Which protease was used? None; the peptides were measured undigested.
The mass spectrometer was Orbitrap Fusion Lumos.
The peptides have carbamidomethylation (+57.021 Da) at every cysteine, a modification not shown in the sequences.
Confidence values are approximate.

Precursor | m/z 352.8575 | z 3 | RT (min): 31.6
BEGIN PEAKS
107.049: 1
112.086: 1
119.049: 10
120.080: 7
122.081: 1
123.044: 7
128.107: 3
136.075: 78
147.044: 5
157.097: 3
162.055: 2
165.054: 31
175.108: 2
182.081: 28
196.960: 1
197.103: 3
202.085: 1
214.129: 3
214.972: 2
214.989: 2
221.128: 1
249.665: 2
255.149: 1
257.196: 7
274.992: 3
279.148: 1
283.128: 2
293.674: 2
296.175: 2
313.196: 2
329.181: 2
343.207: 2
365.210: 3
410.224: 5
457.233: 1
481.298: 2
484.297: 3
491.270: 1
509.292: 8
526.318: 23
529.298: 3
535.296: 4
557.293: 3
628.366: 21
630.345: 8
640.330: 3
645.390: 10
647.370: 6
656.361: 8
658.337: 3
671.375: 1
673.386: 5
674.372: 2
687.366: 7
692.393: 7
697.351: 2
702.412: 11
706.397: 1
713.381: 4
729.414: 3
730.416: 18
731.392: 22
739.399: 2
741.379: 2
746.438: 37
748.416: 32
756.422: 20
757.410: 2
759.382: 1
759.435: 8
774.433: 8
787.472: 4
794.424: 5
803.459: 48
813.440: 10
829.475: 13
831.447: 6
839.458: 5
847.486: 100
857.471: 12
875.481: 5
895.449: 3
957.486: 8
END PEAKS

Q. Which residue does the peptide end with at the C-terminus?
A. Residue: tyrosine (Y).

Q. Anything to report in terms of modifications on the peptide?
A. No reportable modification.

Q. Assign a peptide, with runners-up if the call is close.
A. VGRGRFTTY 99%

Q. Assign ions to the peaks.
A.
847.486	a(8)+
136.075	imm. Y
746.438	a(7)+
182.081	y(1)+
526.318	b(5)+
756.422	b(7)-H2O+
857.471	b(8)-H2O+
645.390	a(6)+
656.361	b(6)-NH3+
957.486	y(8)+
774.433	b(7)+
509.292	b(5)-NH3+
120.080	imm. F
875.481	b(8)+
673.386	b(6)+
157.097	b(2)+
757.410	b(7)-NH3+
313.196	b(3)+
283.128	y(2)+
255.149	b(5)-NH3++
112.086	imm. R-NH3

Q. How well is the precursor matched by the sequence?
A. Expected m/z 352.8577; deviation -0.5 ppm.

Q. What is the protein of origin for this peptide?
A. Sorting nexin-3 (SNX3, O60493, Homo sapiens), residues 41 to 49.

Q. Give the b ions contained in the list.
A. b2, b3, b5, b6, b7 and b8.